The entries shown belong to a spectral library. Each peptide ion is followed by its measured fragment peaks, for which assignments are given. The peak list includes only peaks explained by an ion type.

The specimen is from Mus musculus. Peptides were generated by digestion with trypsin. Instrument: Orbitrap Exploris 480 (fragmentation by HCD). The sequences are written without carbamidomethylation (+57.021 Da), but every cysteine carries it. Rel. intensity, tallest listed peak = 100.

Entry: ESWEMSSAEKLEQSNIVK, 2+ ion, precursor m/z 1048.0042
m=159.0914 i=100 immonium W
m=385.1504 i=57 b3-18
m=1432.7567 i=52 y13
m=532.2026 i=42 b4
m=1039.0015 i=41 precursor-18^2+
m=246.1808 i=39 y2
m=1345.7335 i=38 y12
m=514.1919 i=38 b4-18
m=129.1020 i=37 y1-18
m=147.1128 i=33 y1
m=403.1595 i=32 b3
m=930.5266 i=31 y8
m=1563.8011 i=30 y14
m=1187.6503 i=27 y10
m=1058.6219 i=27 y9
m=817.4488 i=26 y7
m=1258.6954 i=24 y11
m=560.3411 i=21 y5
m=782.4034 i=20 y14^2+
m=1407.6053 i=19 b12
m=939.9680 i=16 y16^2+
m=846.9259 i=16 y15^2+
m=130.0859 i=15 y1-17
P(correct): 99%

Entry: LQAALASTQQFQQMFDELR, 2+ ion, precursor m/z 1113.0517
m=313.1866 i=100 b3
m=242.1494 i=96 b2
m=1657.7743 i=89 y13
m=384.2238 i=81 b4
m=1213.5663 i=64 y9
m=1728.8102 i=60 y14
m=1341.6252 i=56 y10
m=417.2462 i=53 y3
m=175.1186 i=51 y1
m=1066.4945 i=50 y8
m=256.1649 i=49 internal-AAL
m=810.3783 i=46 y6
m=679.3384 i=45 y5
m=1570.7294 i=44 y12
m=938.4398 i=41 y7
m=367.1980 i=38 b4-17
m=1469.6840 i=38 y11
m=288.2024 i=36 y2
m=532.2709 i=35 y4
m=327.2029 i=32 internal-AALA
m=271.1400 i=25 internal-QAA
m=120.0807 i=23 immonium F
m=185.1283 i=18 internal-AL
m=200.1027 i=18 internal-QA
m=921.4067 i=17 y7-17
m=1452.6610 i=17 y11-17
m=1841.8967 i=16 y15
m=356.2303 i=16 a4
m=225.1229 i=16 b2-17
m=568.3442 i=16 b6
m=1640.7393 i=13 y13-17
P(correct): 99%

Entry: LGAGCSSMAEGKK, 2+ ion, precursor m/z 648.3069
m=129.1021 i=100 y1-18
m=837.4123 i=46 y8
m=171.1127 i=44 b2
m=1054.4648 i=35 y10
m=147.1128 i=33 y1
m=130.0865 i=21 y1-17
m=750.3795 i=21 y7
m=591.7635 i=20 y12^2+
m=997.4377 i=17 y9
m=332.2285 i=16 y3
m=1182.5127 i=16 y12
m=532.3046 i=16 y5
m=639.2920 i=15 precursor-18^2+
m=527.7356 i=13 y10^2+
m=563.2485 i=12 y11^2+
m=133.0429 i=10 immonium C(cam)
m=663.3434 i=9 y6
m=461.2704 i=8 y4
m=499.2236 i=8 y9^2+
P(correct): 99%

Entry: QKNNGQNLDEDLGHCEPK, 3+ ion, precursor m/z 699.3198
m=129.1021 i=100 y1-18
m=244.1652 i=87 y2
m=727.3186 i=86 y6
m=1199.4994 i=55 y10
m=239.1498 i=42 b2-18
m=840.4017 i=38 y7
m=533.2383 i=36 y4
m=240.1330 i=34 b2-17
m=955.4307 i=33 y8
m=110.0712 i=32 immonium H
m=1084.4735 i=30 y9
m=670.3004 i=28 y5
m=484.1589 i=23 internal-GHCE
m=147.1126 i=21 y1
m=420.7040 i=20 y7^2+
m=226.1545 i=19 y2-18
m=693.3173 i=18 precursor-18^3+
m=767.3475 i=18 b7-17
m=335.6532 i=17 y5^2+
m=1239.5273 i=16 b11-17
m=364.1624 i=16 y6^2+
m=355.2002 i=13 y3-18
m=497.7375 i=12 b9-18^2+
m=1066.4663 i=12 y9-18
m=130.0861 i=12 y1-17
m=600.2518 i=12 y10^2+
m=384.1772 i=11 b7-17^2+
m=653.3002 i=11 b6-17
m=245.0769 i=11 internal-DE
m=427.1387 i=11 internal-HCE
m=468.2191 i=11 b4-17
m=766.3565 i=11 b7-18
P(correct): 99%